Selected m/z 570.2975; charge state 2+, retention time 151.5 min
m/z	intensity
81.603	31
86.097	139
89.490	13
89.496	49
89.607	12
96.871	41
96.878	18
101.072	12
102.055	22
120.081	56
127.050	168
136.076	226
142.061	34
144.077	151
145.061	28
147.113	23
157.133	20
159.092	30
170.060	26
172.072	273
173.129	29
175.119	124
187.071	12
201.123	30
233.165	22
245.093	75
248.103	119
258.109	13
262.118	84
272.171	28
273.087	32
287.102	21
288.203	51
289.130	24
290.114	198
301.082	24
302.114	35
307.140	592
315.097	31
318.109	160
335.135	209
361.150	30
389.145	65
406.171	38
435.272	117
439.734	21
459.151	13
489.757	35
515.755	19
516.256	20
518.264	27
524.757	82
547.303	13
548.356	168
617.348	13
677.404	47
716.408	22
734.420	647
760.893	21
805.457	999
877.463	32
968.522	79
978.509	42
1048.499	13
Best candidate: (+57.02)-NYAGEIFLR (prob. 80%)
Peak annotations:
86.10,immonium L/I
102.06,immonium E
120.08,immonium F
136.08,immonium Y
144.08,a1
172.07,b1
175.12,y1
187.07,internal GE
258.11,internal AGE
288.20,y2
307.14,a2
318.11,b2-NH3
335.14,b2
389.15,b3-NH3
406.17,b3
435.27,y3
548.36,y4
677.40,y5
716.41,y6-H2O
734.42,y6
805.46,y7
968.52,y8

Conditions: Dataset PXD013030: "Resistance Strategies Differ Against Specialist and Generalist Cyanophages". The digesting enzyme was trypsin. Note that the data were acquired on Q Exactive with HCD fragmentation.